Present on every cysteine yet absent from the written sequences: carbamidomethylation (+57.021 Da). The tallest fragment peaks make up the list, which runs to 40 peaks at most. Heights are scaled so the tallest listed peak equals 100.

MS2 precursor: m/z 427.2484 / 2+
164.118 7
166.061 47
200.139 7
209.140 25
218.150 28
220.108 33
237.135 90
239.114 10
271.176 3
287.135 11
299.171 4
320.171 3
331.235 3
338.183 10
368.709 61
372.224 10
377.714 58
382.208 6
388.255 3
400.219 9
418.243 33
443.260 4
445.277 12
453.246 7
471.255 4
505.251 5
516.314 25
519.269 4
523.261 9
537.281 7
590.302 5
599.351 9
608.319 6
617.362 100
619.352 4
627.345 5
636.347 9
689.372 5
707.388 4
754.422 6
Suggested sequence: VHTAGGIAK
Match confidence: 95%
Mods: none | Explained intensity: 77% | Cleavages seen: 8 of 8 | Neutral mass: 852.482 Da | Order not fixed by the main ion series: none
Peaks accounted for:
200.139,y2-H2O
209.140,a2
218.150,y2
237.135,b2
239.114,internal-HT
287.135,internal-TAGG
299.171,internal-AGGI
320.171,b3-H2O
331.235,y3
338.183,b3
368.709,y8-H2O++
377.714,y8++
388.255,y4
418.243,precursor-H2O++
445.277,y5
505.251,b6-H2O
516.314,y6
523.261,b6
599.351,y7-H2O
617.362,y7
636.347,b7
689.372,b8-H2O
707.388,b8
754.422,y8

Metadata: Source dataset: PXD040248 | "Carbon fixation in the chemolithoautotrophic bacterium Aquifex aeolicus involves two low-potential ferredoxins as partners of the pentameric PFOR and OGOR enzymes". This one is from Aquifex aeolicus. Recorded for this sample: strain: VF5; material: cells; medium: SME mineral medium with H2/CO2 and thiosulfate; time: late exponential phase; extract: soluble fraction. The protease here was trypsin. MS2 spectra: HCD, acquired on Q Exactive.